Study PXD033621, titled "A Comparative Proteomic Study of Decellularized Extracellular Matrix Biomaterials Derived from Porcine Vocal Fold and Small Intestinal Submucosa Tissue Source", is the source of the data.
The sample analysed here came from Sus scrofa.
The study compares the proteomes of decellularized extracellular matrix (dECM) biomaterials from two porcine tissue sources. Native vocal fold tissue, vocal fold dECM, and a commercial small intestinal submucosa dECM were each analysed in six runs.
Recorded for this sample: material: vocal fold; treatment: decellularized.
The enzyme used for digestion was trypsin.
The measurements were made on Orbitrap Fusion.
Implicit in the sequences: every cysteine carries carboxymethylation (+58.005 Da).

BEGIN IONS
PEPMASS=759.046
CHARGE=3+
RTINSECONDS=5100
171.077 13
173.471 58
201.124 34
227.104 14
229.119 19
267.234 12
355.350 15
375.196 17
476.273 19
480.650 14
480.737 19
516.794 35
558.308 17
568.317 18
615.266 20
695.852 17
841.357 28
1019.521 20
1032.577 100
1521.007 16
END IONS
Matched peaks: 476.273 y4, 1032.577 y9, 516.794 y9(2+), 229.119 b2 +VE, 615.266 b5 +EQE, 841.357 b7 +PE, 558.308 y5-NH3, 201.124 a2, 227.104 int EP
Possible identities:
  VEEQEPELTSTPNFVVEVTK: 90%
Formula: C100H159N23O37
Explained intensity: 57%
Observed mass: 2274.116 Da